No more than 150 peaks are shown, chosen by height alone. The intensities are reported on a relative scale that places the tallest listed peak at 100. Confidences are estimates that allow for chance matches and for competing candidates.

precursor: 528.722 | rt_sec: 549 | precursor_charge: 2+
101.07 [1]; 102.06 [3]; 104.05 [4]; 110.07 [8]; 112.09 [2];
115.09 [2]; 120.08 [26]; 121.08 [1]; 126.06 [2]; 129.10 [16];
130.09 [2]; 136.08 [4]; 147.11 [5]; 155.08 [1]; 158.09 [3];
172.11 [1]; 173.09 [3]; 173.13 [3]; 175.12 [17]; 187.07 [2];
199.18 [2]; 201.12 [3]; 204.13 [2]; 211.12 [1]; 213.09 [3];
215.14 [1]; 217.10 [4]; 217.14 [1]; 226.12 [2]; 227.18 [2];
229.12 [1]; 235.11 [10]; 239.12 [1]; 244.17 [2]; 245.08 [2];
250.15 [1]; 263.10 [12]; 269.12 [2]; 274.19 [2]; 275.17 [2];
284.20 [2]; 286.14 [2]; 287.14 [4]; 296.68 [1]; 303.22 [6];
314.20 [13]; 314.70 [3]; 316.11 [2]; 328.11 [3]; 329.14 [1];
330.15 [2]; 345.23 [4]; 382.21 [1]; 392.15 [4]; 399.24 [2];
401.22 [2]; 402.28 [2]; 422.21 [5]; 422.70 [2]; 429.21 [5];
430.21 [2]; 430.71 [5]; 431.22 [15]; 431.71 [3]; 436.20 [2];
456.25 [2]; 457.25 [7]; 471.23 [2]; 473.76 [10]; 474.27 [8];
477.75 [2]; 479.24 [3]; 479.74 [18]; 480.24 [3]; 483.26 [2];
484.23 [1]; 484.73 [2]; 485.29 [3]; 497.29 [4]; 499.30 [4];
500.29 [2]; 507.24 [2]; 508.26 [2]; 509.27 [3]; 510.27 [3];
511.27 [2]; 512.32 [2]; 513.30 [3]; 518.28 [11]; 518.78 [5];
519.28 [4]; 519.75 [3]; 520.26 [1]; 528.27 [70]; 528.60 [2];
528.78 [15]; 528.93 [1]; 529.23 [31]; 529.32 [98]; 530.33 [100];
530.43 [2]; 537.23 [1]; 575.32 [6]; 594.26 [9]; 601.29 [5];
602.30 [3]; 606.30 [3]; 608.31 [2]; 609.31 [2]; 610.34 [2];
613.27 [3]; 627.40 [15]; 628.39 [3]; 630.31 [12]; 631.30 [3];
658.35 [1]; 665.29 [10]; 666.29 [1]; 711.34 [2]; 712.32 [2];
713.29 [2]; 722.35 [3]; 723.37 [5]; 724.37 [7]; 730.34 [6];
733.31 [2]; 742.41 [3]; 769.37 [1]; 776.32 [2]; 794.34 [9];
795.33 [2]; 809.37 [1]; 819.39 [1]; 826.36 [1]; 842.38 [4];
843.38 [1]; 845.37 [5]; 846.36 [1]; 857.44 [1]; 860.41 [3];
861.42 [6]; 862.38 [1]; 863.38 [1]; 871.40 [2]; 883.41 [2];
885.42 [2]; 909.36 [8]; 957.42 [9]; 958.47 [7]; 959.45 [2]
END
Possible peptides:
1. FDEAGDM(ox)AGK | 0.99
PTMs: oxidation on M7 | Molecular formula: C43H65N11O18S | Monoisotopic mass: 1055.4230 Da | Explained intensity: 18% | Backbone bonds with an ion: 9 of 9 | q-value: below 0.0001 | Taxon: Nitratidesulfovibrio vulgaris
What each peak is: 120.08 = immonium F, 129.10 = y1-H2O, 263.10 = b2, 235.11 = a2, 665.29 = y7, 794.34 = y8, 594.26 = y6, 909.36 = y9, 730.34 = y8-CH4SO, 845.37 = y9-CH4SO, 147.11 = y1, 601.29 = y7-CH4SO, 422.21 = y4, 392.15 = b3, 104.05 = immonium M, 102.06 = immonium E, 602.30 = y7-CH4SO iso1, 776.32 = y8-H2O, 275.17 = y3, 204.13 = y2, 269.12 = y5²⁺, 130.09 = y1-NH3, 537.23 = y5, 666.29 = y7 iso1, 121.08 = immonium F iso1, 846.36 = y9-CH4SO iso1

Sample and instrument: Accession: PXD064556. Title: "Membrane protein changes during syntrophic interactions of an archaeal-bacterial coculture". The study covers Nitratidesulfovibrio vulgaris str. Hildenborough and Methanococcus maripaludis S2. Recorded for this sample: material: whole cells; medium: CCMA medium, anaerobic, 37 °C; time: stationary phase. Protein cleavage by trypsin. MS instrument: Orbitrap Exploris 480 | fragmentation: HCD.